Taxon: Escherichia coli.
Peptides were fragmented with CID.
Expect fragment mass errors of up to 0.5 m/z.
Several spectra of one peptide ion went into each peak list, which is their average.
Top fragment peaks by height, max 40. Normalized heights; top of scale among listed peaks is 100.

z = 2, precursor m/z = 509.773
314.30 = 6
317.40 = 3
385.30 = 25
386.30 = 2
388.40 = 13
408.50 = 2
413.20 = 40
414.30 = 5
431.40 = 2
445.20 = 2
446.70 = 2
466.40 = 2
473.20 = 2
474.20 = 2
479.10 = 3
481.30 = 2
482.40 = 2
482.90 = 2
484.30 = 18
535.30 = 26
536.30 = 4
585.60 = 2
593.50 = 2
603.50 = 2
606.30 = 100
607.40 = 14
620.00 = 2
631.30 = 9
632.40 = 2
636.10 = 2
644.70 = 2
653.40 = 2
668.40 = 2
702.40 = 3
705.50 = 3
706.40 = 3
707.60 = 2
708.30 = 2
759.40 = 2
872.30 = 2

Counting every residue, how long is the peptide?
The peptide has 10 residues.

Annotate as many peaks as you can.
317.40: y3 +GLK
388.40: y4 +A
535.30: y5 +F
606.30: y6 +A
705.50: y7 +V
314.30: b3 +Q[Gln->pyro-Glu]MA
413.20: b4 +V
484.30: b5 +A
631.30: b6 +F
702.40: b7 +A
872.30: b9 +GL
385.30: a4
603.50: a6
414.30: b4 iso1
536.30: y5 iso1
607.40: y6 iso1
632.40: b6 iso1

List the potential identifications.
1) Q[Gln->pyro-Glu]MAVAFAGLK [99%]

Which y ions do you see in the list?
y3, y4, y5, y6 and y7.

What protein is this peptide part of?
Pyridoxal phosphate homeostasis protein (yggS, P67080), residues 182 to 191.

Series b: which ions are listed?
b3, b4, b5, b6, b7 and b9.